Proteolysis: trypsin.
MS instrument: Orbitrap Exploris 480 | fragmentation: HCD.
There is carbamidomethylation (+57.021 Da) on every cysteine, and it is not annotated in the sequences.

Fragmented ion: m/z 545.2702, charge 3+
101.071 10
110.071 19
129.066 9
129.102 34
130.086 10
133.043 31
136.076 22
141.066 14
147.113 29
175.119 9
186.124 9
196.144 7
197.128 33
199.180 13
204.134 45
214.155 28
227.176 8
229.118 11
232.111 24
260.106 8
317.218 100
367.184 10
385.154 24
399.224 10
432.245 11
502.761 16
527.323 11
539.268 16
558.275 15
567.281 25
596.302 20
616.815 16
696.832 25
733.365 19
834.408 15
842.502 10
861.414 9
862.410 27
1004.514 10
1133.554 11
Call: QICVEGLTHGQTYK (0.99)
Molecular formula: C70H112N20O23S
Calculated mass: 1632.7930 Da
Precursor error: -2.6 ppm
Share of listed intensity explained: 59%
Bond coverage: 8 of 13
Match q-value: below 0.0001
Observed mass: 1632.789 Da
Order taken from the database: Q1-I2, G6-L7, G10-Y13
Annotated peaks: 129.102 y1-18; 133.043 C(cam) immonium; 147.113 y1; 214.155 a2; 567.281 y10^2; 696.832 y12^2; 232.111 CV-28 internal; 385.154 b3-17; 136.076 Y immonium; 596.302 y5; 733.365 y6; 110.071 H immonium; 502.761 y9^2; 539.268 precursor-18^3; 616.815 y11^2; 834.408 y7; 558.275 y10-18^2; 229.118 VE internal; 1133.554 y10; 367.184 y6^2; 399.224 VEGL internal; 1004.514 y9; 130.086 y1-17; 101.071 a1; 260.106 CV internal